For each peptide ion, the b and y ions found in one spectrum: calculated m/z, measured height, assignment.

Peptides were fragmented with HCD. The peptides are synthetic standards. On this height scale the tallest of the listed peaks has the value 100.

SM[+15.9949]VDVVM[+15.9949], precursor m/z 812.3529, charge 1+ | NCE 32
166.053 31 y1
235.075 80 b2
265.122 46 y2
334.143 28 b3
364.190 9 y3
449.170 100 b4
479.217 4 y4
548.238 47 b5
578.285 4 y5
647.307 6 b6

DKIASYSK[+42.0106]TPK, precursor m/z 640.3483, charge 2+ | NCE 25
147.113 1 y1
244.129 49 b2
244.166 16 y2
345.213 7 y3
357.213 43 b3
428.250 22 b4
515.282 6 b5
518.787 1 y9²⁺
582.835 21 y10²⁺
602.351 15 y5
678.346 5 b6
765.414 18 y6
852.446 45 y7
923.483 100 y8
935.483 3 b8
1036.567 66 y9

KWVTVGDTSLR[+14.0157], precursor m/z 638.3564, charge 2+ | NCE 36
189.135 26 y1
302.219 2 y2
315.182 8 b2
389.251 3 y3
414.250 13 b3
490.298 42 y4
515.298 2 b4
605.325 5 y5
614.366 2 b5
662.347 51 y6
761.415 29 y7
862.463 98 y8
961.531 100 y9
1147.611 45 y10

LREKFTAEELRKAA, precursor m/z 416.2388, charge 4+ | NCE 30
145.097 28 y3²⁺
161.092 9 y2
264.169 9 b4²⁺
270.192 16 b2
279.690 55 y5²⁺
289.187 6 y3
330.186 1 y9³⁺
337.703 49 b5²⁺
344.211 12 y6²⁺
379.208 12 y10³⁺
388.227 13 b6²⁺
399.235 22 b3
408.732 32 y7²⁺
423.745 7 b7²⁺
444.251 78 y8²⁺
445.288 6 y4
458.589 3 b11³⁺
488.267 7 b8²⁺
494.775 100 y9²⁺
501.288 17 b12³⁺
516.955 7 y13³⁺
524.967 28 b13³⁺
527.330 87 b4
552.788 7 b9²⁺
558.372 14 y5
568.309 19 y10²⁺
674.398 7 b5
687.415 25 y6
816.457 39 y7
887.495 14 y8
988.542 3 y9

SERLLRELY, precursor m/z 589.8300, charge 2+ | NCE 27
182.081 33 y1
217.082 12 b2
295.165 13 y2
373.183 19 b3
378.230 25 b6²⁺
442.751 51 b7²⁺
481.793 100 y7²⁺
486.267 5 b4
499.293 61 b8²⁺
546.314 5 y8²⁺
580.309 14 y4
599.351 9 b5
693.393 17 y5
806.477 28 y6

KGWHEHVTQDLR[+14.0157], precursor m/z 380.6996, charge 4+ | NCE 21
189.135 24 y1
273.156 3 y4²⁺
292.149 2 b7³⁺
302.219 87 y2
325.831 23 b8³⁺
368.518 8 b9³⁺
388.185 39 b6²⁺
406.860 4 b10³⁺
417.246 100 y3
437.720 34 b7²⁺
464.565 4 y11³⁺
488.243 47 b8²⁺
545.304 43 y4
609.786 13 b10²⁺
646.352 17 y5
775.363 4 b6